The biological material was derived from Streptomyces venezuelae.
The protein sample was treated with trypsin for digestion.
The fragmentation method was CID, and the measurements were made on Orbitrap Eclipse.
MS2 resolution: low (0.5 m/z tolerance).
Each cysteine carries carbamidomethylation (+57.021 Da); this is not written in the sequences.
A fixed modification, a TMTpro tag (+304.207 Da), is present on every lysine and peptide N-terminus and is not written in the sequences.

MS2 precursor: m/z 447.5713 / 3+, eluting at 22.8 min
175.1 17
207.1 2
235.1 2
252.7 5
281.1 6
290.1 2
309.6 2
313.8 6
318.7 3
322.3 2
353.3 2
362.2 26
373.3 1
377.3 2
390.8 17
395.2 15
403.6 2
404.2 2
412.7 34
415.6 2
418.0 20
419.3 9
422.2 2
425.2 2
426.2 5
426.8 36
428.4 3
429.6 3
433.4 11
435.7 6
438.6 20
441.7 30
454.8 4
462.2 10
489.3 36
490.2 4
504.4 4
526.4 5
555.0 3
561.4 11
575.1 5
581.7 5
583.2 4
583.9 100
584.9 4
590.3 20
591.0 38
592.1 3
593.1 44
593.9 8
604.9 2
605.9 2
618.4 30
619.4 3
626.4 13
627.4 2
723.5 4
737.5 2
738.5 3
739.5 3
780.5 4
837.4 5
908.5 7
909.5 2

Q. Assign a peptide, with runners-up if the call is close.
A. QAGGPHAQDR (prob. 99%)

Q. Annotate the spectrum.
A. 175.1 is y1; 489.3 is y4; 626.4 is y5; 313.8 is y5^2; 723.5 is y6; 362.2 is y6^2; 780.5 is y7; 390.8 is y7^2; 837.4 is y8; 419.3 is y8^2; 908.5 is y9; 454.8 is y9^2; 433.4 is b1; 504.4 is b2; 561.4 is b3; 618.4 is b4; 426.8 is b6^2; 462.2 is b7^2; 526.4 is b8^2; 583.9 is b9^2; 418.0 is b6-H2O^2; 590.3 is a4; 441.7 is parent-H2O^3; 490.2 is y4+i; 619.4 is b4+i; 627.4 is y5+i; 909.5 is y9+i

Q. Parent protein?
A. Phenylacetic acid degradation protein PaaN (paaN, A0A5P2AS75), residues 156 to 165.